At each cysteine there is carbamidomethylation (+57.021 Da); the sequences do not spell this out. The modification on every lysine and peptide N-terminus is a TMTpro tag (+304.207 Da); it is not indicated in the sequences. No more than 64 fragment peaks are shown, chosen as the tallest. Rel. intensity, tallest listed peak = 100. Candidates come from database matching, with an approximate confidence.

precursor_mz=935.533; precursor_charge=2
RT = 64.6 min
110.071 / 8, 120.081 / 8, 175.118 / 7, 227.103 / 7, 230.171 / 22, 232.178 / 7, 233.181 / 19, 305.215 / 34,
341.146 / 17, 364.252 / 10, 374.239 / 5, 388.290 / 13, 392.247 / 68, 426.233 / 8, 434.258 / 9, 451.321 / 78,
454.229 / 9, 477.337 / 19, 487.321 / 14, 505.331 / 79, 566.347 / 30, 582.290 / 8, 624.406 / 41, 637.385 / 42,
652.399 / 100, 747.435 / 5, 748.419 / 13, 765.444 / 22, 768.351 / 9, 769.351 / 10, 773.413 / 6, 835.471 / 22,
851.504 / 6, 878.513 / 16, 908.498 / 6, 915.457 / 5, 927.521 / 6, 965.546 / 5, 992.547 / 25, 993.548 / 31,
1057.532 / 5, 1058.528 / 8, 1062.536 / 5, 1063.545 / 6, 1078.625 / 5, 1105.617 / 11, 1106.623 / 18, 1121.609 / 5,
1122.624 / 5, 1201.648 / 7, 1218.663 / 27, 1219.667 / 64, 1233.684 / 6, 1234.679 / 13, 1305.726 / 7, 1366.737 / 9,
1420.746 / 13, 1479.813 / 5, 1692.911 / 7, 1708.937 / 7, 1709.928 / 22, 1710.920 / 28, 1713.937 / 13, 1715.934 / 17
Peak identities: [(451.321, "y1"), (566.347, "y2"), (637.385, "y3"), (765.444, "y4"), (1121.609, "y7"), (1218.663, "y8"), (392.247, "b1"), (505.331, "b2"), (652.399, "b3"), (992.547, "b6"), (1105.617, "b7"), (1233.684, "b8"), (747.435, "y4-18"), (748.419, "y4-17"), (1201.648, "y8-17"), (487.321, "b2-18"), (364.252, "a1"), (477.337, "a2"), (624.406, "a3"), (227.103, "int. PE"), (341.146, "int. PEN"), (454.229, "int. PENL"), (582.290, "int. PENLQ"), (120.081, "F immonium"), (305.215, "intact tag")]
Proposed peptides:
1. SLFPENLQADK: 99%
PTMs: only the fixed ones
Molecular formula: C72[13C]14H138N16[15N]4O25
Theoretical neutral mass: 1869.0493 Da
Bonds covered: 9 of 10
Species: Homo sapiens
Neutral mass: 1869.051 Da
Residues whose order the peaks leave open: E5-N6

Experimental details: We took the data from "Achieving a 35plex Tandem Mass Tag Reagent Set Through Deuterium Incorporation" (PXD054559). The sample under study is from Homo sapiens. The sample: material: cells. Proteins were subjected to digestion with trypsin. Method used for fragmentation: HCD.